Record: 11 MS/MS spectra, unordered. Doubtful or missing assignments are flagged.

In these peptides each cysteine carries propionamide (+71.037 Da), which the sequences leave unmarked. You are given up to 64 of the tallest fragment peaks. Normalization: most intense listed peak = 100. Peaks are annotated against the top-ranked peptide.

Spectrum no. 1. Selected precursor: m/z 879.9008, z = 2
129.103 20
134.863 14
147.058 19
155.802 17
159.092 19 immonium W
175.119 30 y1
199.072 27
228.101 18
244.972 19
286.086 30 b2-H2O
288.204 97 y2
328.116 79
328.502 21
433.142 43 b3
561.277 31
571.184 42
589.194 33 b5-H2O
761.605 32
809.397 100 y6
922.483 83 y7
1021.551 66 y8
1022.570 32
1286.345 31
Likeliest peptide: [+42.0106]-SCESSMVLGYWDIR 0.90
Bond coverage: 6 of 13

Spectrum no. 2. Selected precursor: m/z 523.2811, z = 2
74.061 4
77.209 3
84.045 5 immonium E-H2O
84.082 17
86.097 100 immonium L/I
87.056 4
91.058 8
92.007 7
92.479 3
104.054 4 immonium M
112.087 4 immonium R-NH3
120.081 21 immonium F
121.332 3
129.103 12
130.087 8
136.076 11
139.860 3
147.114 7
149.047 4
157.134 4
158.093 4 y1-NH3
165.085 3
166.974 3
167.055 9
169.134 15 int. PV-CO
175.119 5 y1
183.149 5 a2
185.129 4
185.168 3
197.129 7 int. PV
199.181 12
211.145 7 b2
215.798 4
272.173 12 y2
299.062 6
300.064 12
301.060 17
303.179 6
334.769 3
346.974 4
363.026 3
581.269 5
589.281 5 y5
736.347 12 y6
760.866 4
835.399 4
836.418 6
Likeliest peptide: LPVFGMEPR 0.98
Bond coverage: 5 of 8

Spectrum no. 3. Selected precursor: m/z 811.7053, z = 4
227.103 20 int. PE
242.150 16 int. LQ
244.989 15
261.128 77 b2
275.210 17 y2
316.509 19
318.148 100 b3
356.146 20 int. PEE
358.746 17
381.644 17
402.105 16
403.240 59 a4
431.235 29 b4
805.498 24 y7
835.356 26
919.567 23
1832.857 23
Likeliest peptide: IM[+15.9949]GIPEEEQM[+15.9949]GLLRVISGVLQLGNIVFKK 0.60

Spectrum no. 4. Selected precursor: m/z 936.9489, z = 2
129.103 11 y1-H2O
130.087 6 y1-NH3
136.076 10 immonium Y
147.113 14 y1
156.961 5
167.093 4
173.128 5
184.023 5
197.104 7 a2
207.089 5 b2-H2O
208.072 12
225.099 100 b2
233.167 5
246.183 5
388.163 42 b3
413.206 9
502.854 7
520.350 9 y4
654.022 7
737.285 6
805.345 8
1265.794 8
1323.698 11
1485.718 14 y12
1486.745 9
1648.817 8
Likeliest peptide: SHYYWDEDSGLLFLK 0.90
Bond coverage: 4 of 14

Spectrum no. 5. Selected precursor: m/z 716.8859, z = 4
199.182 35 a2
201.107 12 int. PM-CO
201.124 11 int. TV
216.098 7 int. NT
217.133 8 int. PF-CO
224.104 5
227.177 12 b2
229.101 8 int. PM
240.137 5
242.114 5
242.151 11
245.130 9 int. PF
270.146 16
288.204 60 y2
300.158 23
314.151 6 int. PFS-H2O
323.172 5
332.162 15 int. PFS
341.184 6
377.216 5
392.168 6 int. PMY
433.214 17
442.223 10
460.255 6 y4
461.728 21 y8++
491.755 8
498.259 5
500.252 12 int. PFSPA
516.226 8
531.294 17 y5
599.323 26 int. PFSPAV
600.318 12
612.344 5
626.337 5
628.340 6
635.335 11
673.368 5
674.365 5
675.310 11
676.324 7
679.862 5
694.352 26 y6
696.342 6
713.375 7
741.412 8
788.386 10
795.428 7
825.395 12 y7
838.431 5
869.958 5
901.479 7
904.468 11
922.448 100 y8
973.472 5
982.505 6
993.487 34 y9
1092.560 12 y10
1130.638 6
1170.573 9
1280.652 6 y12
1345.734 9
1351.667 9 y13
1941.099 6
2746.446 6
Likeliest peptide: LIPFSPAVNTSVSTVASTVAPMYAGDLR 0.90
Bond coverage: 11 of 27

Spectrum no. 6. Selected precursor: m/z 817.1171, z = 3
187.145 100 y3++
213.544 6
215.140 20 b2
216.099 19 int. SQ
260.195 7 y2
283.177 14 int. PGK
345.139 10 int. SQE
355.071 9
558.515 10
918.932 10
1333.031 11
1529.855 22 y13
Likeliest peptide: TISQEFLTPGKLEINFEELLK 0.60

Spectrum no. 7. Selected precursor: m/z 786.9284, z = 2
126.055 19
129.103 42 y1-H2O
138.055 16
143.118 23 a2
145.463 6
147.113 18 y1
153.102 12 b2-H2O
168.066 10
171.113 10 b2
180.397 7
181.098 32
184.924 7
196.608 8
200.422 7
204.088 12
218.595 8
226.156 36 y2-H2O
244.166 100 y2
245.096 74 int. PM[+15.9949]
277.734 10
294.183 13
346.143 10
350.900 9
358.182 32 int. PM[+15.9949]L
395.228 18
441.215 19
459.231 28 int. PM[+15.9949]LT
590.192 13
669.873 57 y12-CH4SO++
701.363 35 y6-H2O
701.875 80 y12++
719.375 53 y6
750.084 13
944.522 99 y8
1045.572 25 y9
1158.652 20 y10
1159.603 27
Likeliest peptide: AVPM[+15.9949]LTPKPYSQPK 0.99
Bond coverage: 7 of 13

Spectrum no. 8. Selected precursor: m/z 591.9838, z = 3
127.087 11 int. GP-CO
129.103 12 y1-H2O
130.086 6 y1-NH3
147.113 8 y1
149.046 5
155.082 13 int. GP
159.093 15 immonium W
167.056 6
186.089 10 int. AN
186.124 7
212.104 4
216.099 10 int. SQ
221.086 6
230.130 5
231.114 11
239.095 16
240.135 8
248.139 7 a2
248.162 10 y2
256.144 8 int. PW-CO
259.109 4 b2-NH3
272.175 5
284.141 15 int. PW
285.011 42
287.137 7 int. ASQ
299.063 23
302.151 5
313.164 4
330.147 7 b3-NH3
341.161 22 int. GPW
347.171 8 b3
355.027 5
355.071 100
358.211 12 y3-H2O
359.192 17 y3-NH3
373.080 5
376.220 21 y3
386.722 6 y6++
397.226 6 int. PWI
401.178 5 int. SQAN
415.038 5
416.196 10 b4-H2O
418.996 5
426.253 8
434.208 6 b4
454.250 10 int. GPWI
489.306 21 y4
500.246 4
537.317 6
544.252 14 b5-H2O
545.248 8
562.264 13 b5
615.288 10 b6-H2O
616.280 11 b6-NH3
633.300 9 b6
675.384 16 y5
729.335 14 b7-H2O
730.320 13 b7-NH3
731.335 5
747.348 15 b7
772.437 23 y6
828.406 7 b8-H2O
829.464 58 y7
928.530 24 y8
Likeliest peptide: QFASQANVVGPWIQTK 0.99
Bond coverage: 13 of 15

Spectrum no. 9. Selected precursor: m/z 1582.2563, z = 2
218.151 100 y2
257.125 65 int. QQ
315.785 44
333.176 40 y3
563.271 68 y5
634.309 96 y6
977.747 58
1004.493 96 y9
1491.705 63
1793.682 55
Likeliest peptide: ALEQQVEEM[+15.9949]KTQLEELEDELQATEDAK 0.60

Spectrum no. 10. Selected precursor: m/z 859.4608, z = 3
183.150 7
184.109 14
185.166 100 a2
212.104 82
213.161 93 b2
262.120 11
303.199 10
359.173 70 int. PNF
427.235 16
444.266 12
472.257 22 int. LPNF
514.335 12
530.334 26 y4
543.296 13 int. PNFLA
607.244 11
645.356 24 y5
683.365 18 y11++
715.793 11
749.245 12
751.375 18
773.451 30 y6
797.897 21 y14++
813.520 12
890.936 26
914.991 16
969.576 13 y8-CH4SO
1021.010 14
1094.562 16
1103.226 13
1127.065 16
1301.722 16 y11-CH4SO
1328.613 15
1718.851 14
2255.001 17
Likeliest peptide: VILPNFLANGGDGFQM[+15.9949]IKDELLR 0.90
Bond coverage: 6 of 22

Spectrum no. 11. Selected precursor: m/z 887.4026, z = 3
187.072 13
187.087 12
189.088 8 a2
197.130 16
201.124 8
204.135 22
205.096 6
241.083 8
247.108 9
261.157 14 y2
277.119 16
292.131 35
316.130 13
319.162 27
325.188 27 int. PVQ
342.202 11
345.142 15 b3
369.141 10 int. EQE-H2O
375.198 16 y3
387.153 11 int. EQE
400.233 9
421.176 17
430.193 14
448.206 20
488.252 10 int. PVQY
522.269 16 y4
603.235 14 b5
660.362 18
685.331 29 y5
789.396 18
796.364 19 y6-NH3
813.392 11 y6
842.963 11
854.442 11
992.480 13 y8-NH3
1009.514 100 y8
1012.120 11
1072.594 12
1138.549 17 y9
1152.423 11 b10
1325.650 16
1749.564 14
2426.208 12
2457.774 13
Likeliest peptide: SEQEEYEAEGIAWEPVQYFNNK 0.90
Bond coverage: 10 of 21

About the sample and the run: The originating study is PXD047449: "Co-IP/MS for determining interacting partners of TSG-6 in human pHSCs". In terms of species, the sample is from Homo sapiens. Sample details: material: primary hepatic stellate cells; treatment: vehicle (PBS); time: 1 h; extract: anti-His tag co-immunoprecipitation. Protease used: trypsin. Spectra from Orbitrap Fusion, fragmentation method HCD.